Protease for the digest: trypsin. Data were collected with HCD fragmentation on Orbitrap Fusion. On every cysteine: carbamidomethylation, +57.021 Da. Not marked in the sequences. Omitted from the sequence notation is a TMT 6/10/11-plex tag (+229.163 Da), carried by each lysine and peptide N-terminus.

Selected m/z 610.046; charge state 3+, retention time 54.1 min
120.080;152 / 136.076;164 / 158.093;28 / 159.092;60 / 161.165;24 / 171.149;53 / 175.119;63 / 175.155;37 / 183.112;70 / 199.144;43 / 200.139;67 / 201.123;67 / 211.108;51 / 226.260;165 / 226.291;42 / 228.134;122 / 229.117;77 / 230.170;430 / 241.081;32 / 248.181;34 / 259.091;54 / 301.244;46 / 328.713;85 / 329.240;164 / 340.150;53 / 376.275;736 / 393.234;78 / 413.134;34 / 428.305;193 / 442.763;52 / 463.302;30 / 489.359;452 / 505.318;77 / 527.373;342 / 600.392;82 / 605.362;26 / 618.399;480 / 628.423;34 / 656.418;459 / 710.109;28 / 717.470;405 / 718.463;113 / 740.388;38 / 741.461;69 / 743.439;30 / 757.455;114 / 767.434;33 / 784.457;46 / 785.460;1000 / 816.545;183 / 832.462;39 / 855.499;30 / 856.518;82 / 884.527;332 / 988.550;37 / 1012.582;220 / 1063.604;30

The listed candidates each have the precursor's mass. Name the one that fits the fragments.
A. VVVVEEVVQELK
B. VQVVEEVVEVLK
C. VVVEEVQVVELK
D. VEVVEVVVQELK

Pick C, VVVEEVQVVELK.

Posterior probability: 0.99
Fragment ions: 376.275 (y1), 489.359 (y2), 618.399 (y3), 717.470 (y4), 816.545 (y5), 329.240 (b1), 428.305 (b2), 527.373 (b3), 656.418 (b4), 785.460 (b5), 884.527 (b6), 1012.582 (b7), 600.392 (y3-H2O), 301.244 (a1), 628.423 (a4), 171.149 (internal VV-CO), 199.144 (internal VV), 200.139 (internal VQ-CO), 201.123 (internal VE-CO), 211.108 (internal VE-H2O), 228.134 (internal VQ), 229.117 (internal VE), 241.081 (internal EE-H2O), 259.091 (internal EE), 230.170 (tag ion)